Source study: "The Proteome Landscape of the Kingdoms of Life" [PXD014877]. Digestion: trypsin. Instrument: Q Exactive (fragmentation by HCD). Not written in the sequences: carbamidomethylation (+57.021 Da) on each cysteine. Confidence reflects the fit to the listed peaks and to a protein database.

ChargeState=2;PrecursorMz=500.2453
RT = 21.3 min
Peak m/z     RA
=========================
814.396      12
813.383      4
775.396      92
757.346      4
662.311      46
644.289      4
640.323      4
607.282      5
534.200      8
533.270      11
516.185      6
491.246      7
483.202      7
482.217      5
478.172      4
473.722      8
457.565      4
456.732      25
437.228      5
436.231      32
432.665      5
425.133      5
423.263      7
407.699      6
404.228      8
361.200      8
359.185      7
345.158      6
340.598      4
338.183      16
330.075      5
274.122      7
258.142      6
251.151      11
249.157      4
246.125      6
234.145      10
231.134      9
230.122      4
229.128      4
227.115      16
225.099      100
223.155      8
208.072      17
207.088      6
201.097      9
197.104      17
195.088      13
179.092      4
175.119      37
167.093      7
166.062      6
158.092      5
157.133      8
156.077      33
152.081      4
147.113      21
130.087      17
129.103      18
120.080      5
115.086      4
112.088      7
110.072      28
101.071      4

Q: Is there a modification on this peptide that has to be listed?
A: No, none.

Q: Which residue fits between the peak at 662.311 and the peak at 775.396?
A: The step is 113.085; leucine or isoleucine (L/I) has residue mass 113.084 and matches it.

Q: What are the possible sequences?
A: SHLEETQR (0.99)

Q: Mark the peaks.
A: 225.099 is b2, 775.396 is y6, 662.311 is y5, 175.119 is y1, 110.072 is immonium H, 456.732 is y7^2, 197.104 is a2, 338.183 is b3, 533.270 is y4, 251.151 is HL internal, 404.228 is y3, 223.155 is HL-CO internal, 112.088 is immonium R-NH3, 491.246 is precursor-H2O^2, 207.088 is b2-H2O, 158.092 is y1-NH3, 101.071 is immonium Q

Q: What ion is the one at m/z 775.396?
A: m/z 775.396: y6, the last 6 residues (LEETQR), charge 1+.

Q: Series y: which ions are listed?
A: y1, y3, y4, y5, y6 and y7.